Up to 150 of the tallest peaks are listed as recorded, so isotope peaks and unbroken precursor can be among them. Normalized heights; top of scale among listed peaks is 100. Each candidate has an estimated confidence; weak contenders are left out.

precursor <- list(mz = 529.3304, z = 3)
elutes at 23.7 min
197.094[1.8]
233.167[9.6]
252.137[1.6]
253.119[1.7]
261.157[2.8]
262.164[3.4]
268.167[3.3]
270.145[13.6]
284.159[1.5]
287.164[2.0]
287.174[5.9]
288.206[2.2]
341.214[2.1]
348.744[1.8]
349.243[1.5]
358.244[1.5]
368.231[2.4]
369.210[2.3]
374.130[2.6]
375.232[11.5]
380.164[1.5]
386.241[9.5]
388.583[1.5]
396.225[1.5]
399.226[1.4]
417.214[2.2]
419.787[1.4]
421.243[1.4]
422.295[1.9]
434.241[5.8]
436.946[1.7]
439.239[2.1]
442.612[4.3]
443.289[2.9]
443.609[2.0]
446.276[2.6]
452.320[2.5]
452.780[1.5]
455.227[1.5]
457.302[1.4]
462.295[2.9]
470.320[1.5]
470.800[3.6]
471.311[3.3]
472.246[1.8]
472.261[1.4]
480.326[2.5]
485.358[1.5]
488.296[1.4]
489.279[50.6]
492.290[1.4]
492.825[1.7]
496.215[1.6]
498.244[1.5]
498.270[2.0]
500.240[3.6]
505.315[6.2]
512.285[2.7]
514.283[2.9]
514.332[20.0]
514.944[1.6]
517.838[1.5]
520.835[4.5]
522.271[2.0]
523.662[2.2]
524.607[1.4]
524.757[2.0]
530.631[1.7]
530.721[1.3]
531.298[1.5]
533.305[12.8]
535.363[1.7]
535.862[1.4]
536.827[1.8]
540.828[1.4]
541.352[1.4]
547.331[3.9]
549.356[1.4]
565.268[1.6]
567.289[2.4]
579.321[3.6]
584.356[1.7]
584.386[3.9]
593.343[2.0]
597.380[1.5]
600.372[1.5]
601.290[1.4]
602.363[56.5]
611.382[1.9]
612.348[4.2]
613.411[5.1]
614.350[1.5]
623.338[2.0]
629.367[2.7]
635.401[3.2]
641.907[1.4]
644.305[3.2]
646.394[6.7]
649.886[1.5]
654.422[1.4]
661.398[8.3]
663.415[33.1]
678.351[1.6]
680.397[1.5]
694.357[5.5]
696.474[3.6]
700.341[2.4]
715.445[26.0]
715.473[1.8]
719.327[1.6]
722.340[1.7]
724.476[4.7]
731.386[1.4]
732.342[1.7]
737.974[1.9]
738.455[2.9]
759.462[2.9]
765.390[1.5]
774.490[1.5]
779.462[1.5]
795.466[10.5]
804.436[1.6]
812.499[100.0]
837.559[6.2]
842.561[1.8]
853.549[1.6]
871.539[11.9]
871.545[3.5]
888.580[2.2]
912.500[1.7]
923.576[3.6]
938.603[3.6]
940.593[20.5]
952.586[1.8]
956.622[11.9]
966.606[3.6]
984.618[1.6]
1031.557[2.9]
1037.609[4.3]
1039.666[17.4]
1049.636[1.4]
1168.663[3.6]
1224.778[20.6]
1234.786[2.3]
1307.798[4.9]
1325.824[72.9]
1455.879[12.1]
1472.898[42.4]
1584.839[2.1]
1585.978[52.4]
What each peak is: 288.206 y2; 375.232 y3; 489.279 y4; 602.363 y5; 715.445 y6; 812.499 y7; 940.593 y8; 470.800 y8++; 1039.666 y9; 1224.778 y10; 1325.824 y11; 663.415 y11++; 442.612 y11+++; 1472.898 y12; 261.157 b2; 646.394 b5; 774.490 b6; 871.539 b7; 984.618 b8; 549.356 b9++; 472.246 y4-NH3; 584.356 y5-H2O; 795.466 y7-NH3; 923.576 y8-NH3; 1455.879 y12-NH3; 629.367 b5-NH3; 966.606 b8-H2O; 597.380 b10-H2O++; 233.167 a2; 523.662 precursor-NH3+++; 1585.978 precursor; 287.174 int TK(cam); 368.231 int TK(cam)V-H2O; 386.241 int TK(cam)V; 434.241 int FTK(cam); 452.320 int KPLL; 514.332 int TK(cam)VK; 533.305 int FTK(cam)V
Best match: LFTK(cam)VKPLLNSIR
P(correct): 75%
Observed mass: 1584.969 Da

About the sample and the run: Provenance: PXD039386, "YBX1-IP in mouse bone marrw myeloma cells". This one is from Mus musculus. Experimental condition: material: bone marrow myeloma cells; treatment: immunoprecipitation with anti-YBX1 antibody; extract: YBX1 immunoprecipitate, in-gel trypsin digest. enzyme=trypsin. Run on Q Exactive HF, fragmented with CID.